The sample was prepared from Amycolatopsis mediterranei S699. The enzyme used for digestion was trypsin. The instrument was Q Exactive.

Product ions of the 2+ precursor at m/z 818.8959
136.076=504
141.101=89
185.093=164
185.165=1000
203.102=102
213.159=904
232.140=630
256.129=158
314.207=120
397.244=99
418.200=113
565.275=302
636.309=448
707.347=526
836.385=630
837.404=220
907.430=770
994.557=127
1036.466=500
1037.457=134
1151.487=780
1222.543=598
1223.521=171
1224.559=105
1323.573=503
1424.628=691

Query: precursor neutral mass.
The value is 1635.777 Da, the product of (m/z − 1.00728) and 2.

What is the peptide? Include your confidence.
LVTTADEAEAAFADGR
Probability: 0.99

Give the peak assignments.
232.140 -> y2 +GR, 418.200 -> y4 +AD, 565.275 -> y5 +F, 636.309 -> y6 +A, 707.347 -> y7 +A, 836.385 -> y8 +E, 907.430 -> y9 +A, 1036.466 -> y10 +E, 1151.487 -> y11 +D, 1222.543 -> y12 +A, 1323.573 -> y13 +T, 1424.628 -> y14 +T, 213.159 -> b2 +LV, 314.207 -> b3 +T, 397.244 -> b4-H2O, 185.165 -> a2, 185.093 -> int(TT-H2O), 203.102 -> int(TT)

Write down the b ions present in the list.
b2 and b3.

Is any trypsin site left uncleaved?
Zero.